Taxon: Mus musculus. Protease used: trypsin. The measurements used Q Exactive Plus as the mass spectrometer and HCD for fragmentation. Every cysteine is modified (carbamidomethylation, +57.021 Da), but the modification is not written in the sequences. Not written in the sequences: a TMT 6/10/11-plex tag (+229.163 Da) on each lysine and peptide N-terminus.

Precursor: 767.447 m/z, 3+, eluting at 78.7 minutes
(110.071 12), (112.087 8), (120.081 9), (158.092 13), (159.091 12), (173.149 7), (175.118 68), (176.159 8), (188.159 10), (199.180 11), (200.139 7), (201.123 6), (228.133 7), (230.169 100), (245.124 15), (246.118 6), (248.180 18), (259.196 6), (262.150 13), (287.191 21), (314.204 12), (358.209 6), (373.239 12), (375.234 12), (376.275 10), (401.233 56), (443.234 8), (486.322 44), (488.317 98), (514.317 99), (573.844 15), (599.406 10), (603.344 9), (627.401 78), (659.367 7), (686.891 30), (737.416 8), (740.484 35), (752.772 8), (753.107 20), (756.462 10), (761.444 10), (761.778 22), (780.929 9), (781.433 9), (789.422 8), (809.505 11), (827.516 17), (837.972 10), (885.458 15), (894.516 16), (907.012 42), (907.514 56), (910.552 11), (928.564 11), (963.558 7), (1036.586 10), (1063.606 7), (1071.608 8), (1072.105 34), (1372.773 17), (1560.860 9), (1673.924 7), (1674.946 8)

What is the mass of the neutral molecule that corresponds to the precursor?
That works out to 2299.319 Da: (m/z − 1.00728) × 3.

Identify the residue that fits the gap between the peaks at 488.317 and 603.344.
The residue matching the gap of 115.027 is aspartate (D), residue mass 115.027.

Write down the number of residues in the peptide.
It has 16 residues.

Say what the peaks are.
{"tag ion": 230.169, "b3": 514.317, "y4": 488.317, "b4": 627.401, "y1": 175.118, "b2": 401.233, "b12²⁺ iso1": 907.514, "a3": 486.322, "b12²⁺": 907.012, "b5": 740.484, "y9²⁺": 686.891, "prec-NH3³⁺": 761.778, "b1": 287.191, "b6": 827.516, "y9": 1372.773, "y2-NH3": 245.124, "y7²⁺": 573.844, "internal PEKWD": 885.458, "y2": 262.150, "y1-NH3": 158.092, "internal IIS": 314.204, "y3": 375.234, "a2": 373.239, "immonium W": 159.091, "b6-H2O": 809.505, "b7": 928.564, "b7-H2O": 910.552, "b10²⁺": 756.462, "a4": 599.406, "prec-H2O³⁺": 761.444, "y11²⁺ iso1": 781.433, "y11": 1560.860, "y5": 603.344, "y11²⁺": 780.929, "y6": 789.422, "immonium R-NH3": 112.087, "y10²⁺": 737.416, "internal NI": 228.133, "internal NI-CO": 200.139, "b13²⁺": 963.558, "b15²⁺": 1063.606, "y12": 1673.924, "internal KWD": 659.367, "a1": 259.196, "internal IS": 201.123, "y3-NH3": 358.209}

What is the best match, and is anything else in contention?
#1 GNIIISTPEKWDILSR (99%)

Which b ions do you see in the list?
b1, b2, b3, b4, b5, b6, b7, b10, b12, b13 and b15.